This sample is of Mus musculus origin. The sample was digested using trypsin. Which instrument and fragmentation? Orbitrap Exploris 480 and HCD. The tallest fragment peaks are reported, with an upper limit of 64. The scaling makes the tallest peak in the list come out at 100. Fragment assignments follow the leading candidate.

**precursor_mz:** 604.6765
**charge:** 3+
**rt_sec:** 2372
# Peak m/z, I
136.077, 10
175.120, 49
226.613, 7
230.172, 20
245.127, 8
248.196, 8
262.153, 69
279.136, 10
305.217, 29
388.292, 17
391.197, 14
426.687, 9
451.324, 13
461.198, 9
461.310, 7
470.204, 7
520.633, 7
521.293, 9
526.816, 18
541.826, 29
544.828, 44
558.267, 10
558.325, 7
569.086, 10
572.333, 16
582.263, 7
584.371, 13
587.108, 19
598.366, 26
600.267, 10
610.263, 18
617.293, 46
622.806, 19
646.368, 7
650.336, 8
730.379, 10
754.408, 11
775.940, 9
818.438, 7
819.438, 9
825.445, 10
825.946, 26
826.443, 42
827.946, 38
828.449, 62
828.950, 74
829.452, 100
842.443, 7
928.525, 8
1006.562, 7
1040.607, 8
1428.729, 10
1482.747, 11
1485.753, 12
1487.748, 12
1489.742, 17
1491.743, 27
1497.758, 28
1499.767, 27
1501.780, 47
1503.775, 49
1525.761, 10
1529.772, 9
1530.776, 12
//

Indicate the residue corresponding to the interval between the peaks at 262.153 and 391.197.
The two peaks differ by 129.044; this matches glutamate (E), residue mass 129.043.

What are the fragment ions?
175.120 y1
245.127 y2-17
262.153 y2
305.217 cleaved tag
391.197 y3
521.293 b2
541.826 b4^2
598.366 b5^2
600.267 y5-17
617.293 y5
646.368 y8^2
650.336 b3
730.379 y6
775.940 b8^2

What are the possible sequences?
#1 [TMTpro]-SEEK[TMTpro]IPEESR | firm

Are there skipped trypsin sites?
The number of missed sites is 1: after K4.

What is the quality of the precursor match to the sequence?
By calculation the m/z is 604.6713, which means an error of +8.5 ppm.

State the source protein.
Kinase non-catalytic C-lobe domain-containing protein 1 (Kndc1, Q0KK55), residues 436 to 445.